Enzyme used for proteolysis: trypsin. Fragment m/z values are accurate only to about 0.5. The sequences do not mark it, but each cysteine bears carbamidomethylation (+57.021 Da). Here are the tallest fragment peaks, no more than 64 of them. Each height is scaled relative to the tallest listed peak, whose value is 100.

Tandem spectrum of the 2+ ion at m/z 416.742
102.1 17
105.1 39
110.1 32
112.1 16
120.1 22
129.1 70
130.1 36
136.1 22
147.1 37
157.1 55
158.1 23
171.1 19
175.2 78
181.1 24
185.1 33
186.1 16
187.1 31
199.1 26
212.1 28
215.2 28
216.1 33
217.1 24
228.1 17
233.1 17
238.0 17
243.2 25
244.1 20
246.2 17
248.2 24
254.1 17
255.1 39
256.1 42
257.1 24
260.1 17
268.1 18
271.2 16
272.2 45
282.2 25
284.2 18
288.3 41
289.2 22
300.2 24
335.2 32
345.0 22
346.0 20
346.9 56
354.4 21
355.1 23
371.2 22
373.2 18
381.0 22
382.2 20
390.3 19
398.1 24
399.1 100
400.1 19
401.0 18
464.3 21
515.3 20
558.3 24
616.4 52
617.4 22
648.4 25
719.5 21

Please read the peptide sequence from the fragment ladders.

The precursor m/z of 416.742 at charge 2+ translates to a neutral mass of 831.469 Da.

y series | from C-terminus | start H2O + H+ (19.018):
y1 147.1: +128.1 = K/Q
y2 248.2: +101.1 = T
y3 335.2: +87.0 = S
y4 464.3: +129.1 = E
y6 648.4: +184.1 = a gap (could be A + L/I, or P + S, in either order)
y7 719.5: +71.1 = A
Intact peptide (MH+) less the final y ion: 113.0 = L/I

With a proton (1.007) as the starting point, the b ladder from the N-terminus reads:
b2 185.1: +184.1 = a gap (could be A + L/I, or P + S, in either order)
b3 256.1: +71.0 = A

From b 256.1, y 464.3 and the neutral mass: 113.1 = L/I

LAALESTK is the matched peptide, and its calculated mass is 831.470 Da. The mass differences alone cannot distinguish L from I or K from Q.

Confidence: high, 99%
Fragment assignments:
m/z 129.1: y1-H2O
m/z 147.1: y1
m/z 157.1: a2
m/z 185.1: b2
m/z 228.1: a3
m/z 238.0: b3-H2O
m/z 248.2: y2
m/z 256.1: b3
m/z 335.2: y3
m/z 464.3: y4
m/z 648.4: y6
m/z 719.5: y7